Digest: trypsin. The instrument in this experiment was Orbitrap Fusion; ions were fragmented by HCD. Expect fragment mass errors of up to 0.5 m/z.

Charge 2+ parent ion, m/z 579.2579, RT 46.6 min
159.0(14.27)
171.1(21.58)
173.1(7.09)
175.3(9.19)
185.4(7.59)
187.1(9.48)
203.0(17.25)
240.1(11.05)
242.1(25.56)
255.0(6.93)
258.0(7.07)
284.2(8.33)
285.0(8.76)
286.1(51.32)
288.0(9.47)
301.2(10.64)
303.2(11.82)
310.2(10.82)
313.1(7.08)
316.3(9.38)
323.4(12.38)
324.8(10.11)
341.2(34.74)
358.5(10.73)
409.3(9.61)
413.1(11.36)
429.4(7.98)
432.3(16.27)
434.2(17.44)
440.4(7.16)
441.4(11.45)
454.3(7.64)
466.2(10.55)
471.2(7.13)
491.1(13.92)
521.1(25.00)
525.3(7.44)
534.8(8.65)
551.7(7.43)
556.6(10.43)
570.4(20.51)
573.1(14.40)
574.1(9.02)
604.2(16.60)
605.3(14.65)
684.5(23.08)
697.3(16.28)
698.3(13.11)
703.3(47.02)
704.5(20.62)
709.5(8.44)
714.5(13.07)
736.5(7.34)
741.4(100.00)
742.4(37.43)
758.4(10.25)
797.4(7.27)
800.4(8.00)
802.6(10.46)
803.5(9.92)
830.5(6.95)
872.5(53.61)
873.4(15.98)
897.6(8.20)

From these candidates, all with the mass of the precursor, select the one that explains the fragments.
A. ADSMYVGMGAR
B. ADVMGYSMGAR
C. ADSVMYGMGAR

B, peptide ADVMGYSMGAR. b and y ions matched to peaks: 5 for A, 9 for B and 5 for C.

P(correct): 0.99
Fragment assignments: 159.0 a2, 175.3 y1, 187.1 b2, 286.1 b3, 303.2 y3, 434.2 y4, 570.4 precursor-H2O++, 684.5 y6, 741.4 y7, 742.4 y7 iso1, 872.5 y8, 873.4 y8 iso1